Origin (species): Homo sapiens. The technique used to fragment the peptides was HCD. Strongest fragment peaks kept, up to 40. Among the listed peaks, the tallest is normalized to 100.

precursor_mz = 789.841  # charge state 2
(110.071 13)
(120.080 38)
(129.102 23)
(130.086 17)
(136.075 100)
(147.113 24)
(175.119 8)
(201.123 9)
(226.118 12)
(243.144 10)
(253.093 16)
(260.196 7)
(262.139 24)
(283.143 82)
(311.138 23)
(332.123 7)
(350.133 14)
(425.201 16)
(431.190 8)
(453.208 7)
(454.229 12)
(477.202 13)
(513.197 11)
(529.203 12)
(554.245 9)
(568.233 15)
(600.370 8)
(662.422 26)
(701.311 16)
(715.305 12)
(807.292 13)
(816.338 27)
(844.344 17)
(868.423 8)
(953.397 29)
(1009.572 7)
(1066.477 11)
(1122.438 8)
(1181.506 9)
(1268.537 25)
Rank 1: YFSDIHDFEYDK [99%]
Modified residues: none
Formula: C74H95N15O24
Calculated mass: 1577.6674 Da
Share of listed intensity explained: 76%
Backbone bonds with an ion: 10 of 11
Organism: Homo sapiens
Peak labels: 147.113: y1 | 262.139: y2 | 425.201: y3 | 554.245: y4 | 701.311: y5 | 816.338: y6 | 953.397: y7 | 477.202: y7++ | 1066.477: y8 | 1181.506: y9 | 1268.537: y10 | 311.138: b2 | 513.197: b4 | 129.102: y1-H2O | 130.086: y1-NH3 | 283.143: a2 | 253.093: internal HD | 332.123: internal FSD-H2O | 350.133: internal FSD | 453.208: internal SDIH | 529.203: internal HDFE | 110.071: immonium H | 120.080: immonium F | 136.075: immonium Y